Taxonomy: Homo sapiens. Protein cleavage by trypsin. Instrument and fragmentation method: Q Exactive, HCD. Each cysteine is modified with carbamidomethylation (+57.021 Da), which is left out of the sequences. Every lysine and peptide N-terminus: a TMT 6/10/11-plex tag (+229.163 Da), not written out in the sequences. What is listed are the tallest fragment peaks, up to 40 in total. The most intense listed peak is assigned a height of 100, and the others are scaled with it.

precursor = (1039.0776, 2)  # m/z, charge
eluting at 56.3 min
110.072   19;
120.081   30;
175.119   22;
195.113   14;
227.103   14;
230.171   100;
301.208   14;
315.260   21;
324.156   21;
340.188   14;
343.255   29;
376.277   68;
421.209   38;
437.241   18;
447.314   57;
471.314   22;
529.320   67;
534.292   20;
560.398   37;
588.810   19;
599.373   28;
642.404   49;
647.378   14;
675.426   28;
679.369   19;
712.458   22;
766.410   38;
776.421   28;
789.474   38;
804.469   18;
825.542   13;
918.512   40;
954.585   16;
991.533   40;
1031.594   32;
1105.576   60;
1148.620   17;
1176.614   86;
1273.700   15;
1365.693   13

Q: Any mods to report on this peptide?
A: No, there is none to report.

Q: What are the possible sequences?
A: IQQIIEIEDTFETLR (near certain)

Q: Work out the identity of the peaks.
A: 175.119 -> y1, 766.410 -> y6, 1365.693 -> y11, 343.255 -> b1, 471.314 -> b2, 599.373 -> b3, 712.458 -> b4, 825.542 -> b5, 954.585 -> b6, 315.260 -> a1, 120.081 -> Imm-F, 230.171 -> whole tag

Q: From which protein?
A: Transforming growth factor-beta-induced protein ig-h3 (TGFBI, Q15582), residues 243 to 257.

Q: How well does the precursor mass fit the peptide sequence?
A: The calculated m/z equals 1039.0726; accordingly, the error equals +4.8 ppm.

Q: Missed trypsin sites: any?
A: None present.